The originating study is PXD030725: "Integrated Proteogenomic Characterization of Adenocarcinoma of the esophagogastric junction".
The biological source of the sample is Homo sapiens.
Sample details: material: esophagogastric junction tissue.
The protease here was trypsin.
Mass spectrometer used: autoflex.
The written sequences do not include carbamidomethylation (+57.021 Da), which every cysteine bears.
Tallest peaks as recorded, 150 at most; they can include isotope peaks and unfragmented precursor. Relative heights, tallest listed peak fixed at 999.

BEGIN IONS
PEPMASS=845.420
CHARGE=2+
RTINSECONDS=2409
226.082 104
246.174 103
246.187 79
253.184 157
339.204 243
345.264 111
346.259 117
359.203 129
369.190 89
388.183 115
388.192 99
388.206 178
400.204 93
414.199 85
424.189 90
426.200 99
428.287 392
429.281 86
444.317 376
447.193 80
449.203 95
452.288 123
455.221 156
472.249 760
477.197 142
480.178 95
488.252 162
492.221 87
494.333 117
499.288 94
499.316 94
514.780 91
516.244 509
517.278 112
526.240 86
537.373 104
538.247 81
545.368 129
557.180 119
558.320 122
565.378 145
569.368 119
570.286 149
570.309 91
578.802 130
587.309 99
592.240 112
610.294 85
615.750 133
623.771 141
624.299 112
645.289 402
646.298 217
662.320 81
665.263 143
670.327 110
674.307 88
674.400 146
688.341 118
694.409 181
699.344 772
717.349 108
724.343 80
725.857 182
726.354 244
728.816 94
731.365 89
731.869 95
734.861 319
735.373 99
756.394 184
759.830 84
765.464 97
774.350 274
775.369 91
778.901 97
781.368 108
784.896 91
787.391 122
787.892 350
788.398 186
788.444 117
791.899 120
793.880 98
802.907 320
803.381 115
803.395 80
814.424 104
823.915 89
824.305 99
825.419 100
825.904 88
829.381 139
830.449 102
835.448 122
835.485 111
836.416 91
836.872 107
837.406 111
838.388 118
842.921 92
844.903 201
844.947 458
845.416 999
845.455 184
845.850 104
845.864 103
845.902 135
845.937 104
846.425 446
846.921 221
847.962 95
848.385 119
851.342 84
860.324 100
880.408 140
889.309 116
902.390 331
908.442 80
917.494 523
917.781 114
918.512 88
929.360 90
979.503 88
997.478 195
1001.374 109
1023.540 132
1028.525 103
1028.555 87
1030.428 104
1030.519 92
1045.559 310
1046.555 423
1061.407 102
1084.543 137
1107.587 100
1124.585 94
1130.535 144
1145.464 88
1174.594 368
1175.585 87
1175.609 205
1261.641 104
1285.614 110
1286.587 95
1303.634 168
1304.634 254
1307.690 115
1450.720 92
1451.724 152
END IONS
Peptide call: [+26.0157]-AAAFEEQENETVVVK
Estimated confidence: 85%
Theoretical neutral mass: 1688.8257 Da
Bond coverage: 9 of 14
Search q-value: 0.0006
Protein match: Talin-1 (TLN1, Q9Y490)
Position in protein: 2477-2491
Protein's organism: Homo sapiens
Precursor neutral mass: 1688.825 Da
Order taken from the database: A1-A3, V12-K15
Annotation:
b4-18	369.19
y4	444.32
AFEE internal	477.20
a5	488.25
b5	516.24
y5	545.37
y10-18(2+)	578.80
b6	645.29
b6 M+1	646.30
y6	674.40
y12-17(2+)	717.35
y12(2+)	725.86
y12(2+) M+1	726.35
y14-18(2+)	787.89
y14-18(2+) M+1	788.40
y7	788.44
prec-18(2+)	836.42
prec(2+)	845.42
b8	902.39
y8	917.49
y9-17	1028.53
y9	1045.56
b10	1145.46
y10	1174.59
y11-18	1285.61
y11	1303.63
y11 M+1	1304.63
y12	1450.72
y12 M+1	1451.72